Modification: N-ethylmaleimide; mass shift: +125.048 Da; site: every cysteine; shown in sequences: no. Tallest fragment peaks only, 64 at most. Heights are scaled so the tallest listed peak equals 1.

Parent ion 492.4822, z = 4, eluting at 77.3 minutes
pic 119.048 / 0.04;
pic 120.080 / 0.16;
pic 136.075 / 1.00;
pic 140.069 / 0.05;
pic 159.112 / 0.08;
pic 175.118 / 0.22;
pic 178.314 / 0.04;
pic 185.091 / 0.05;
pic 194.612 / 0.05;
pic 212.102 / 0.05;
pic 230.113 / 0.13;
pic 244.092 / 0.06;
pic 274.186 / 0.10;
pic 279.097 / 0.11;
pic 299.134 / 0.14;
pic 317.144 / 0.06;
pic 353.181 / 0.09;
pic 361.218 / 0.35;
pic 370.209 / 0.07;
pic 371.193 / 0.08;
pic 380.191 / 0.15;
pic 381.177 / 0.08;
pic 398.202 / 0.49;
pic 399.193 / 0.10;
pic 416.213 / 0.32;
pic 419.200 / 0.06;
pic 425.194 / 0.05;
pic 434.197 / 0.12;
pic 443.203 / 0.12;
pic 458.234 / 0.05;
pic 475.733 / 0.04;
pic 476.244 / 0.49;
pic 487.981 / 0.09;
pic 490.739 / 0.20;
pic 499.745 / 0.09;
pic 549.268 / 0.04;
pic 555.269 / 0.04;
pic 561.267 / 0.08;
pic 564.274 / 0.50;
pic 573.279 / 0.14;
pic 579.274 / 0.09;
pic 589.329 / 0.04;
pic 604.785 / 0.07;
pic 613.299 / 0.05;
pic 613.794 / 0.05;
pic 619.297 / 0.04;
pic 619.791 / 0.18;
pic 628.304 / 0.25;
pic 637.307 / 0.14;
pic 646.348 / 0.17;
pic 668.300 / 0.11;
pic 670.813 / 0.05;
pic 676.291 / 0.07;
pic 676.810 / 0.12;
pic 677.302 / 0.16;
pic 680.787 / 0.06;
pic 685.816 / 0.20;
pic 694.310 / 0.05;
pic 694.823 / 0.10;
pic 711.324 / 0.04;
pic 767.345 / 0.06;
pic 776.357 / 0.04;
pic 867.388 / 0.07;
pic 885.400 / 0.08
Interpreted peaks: none made
Match: no confident match

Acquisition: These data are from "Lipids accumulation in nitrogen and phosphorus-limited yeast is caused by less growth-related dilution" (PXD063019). Organisms in this study: Yarrowia lipolytica and Rhodotorula toruloides. Recorded for this sample: strain: IFO0880; material: cells; method: label-free data-dependent acquisition, Orbitrap Fusion Lumos. The peptides result from digestion with trypsin. Peptide fragmentation: HCD.